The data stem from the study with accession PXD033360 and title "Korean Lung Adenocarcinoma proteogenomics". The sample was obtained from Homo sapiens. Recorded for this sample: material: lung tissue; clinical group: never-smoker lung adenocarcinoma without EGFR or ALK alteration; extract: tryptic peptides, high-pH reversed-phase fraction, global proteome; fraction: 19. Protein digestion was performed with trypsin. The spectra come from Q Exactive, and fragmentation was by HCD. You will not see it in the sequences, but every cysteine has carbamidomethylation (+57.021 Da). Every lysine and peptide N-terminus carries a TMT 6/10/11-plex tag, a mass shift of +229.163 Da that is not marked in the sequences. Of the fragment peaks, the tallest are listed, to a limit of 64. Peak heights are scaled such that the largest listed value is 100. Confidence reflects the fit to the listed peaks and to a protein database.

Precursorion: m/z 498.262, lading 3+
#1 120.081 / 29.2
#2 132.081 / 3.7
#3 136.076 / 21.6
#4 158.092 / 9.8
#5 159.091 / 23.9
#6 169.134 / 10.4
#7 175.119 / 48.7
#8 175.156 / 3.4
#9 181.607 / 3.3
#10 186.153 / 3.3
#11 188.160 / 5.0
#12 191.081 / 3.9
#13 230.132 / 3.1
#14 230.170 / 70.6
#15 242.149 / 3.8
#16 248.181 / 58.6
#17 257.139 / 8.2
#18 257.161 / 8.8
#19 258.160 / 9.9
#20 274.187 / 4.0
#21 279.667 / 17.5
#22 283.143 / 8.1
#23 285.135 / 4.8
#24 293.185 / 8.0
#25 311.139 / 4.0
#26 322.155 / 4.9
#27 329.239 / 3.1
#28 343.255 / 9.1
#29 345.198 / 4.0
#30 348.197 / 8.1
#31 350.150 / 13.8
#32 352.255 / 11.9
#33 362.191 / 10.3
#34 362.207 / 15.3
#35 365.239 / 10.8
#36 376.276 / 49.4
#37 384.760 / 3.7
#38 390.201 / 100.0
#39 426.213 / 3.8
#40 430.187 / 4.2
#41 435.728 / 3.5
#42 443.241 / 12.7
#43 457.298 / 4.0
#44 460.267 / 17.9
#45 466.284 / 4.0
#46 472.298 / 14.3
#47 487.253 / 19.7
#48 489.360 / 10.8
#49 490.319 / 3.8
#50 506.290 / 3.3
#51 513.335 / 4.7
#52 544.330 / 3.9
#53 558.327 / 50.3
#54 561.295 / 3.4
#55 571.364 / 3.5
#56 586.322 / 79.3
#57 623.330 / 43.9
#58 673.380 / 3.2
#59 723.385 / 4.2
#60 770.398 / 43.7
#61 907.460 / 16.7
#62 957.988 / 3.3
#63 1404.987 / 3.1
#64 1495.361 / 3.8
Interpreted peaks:
175.119 y(1)
274.187 y(2)
460.267 y(3)
623.330 y(4)
770.398 y(5)
907.460 y(6)
390.201 b(1)
487.253 b(2)
586.322 b(3)
723.385 b(4)
362.191 b(4)++
435.728 b(5)++
158.092 y(1)-NH3
257.161 y(2)-NH3
443.241 y(3)-NH3
362.207 a(1)
558.327 a(3)
257.139 HF-CO internal
283.143 FY-CO internal
285.135 HF internal
311.139 FY internal
322.155 YW-CO internal
350.150 YW internal
120.081 F immonium
136.076 Y immonium
159.091 W immonium
230.170 cleaved tag
Proposed peptides:
1. CPVHFYWVR (high, 99%)
PTMs: only the fixed ones
Molecular formula: C69[13C]4H102N17[15N]O14S
Calculated mass: 1491.7648 Da
Share of listed intensity explained: 69%
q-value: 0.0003
From protein: Large ribosomal subunit protein mL65 (MRPS30, Q9NP92)
Residues: 204-212
Protein's organism: Homo sapiens
Observed mass: 1491.764 Da
Residues whose order the peaks leave open: none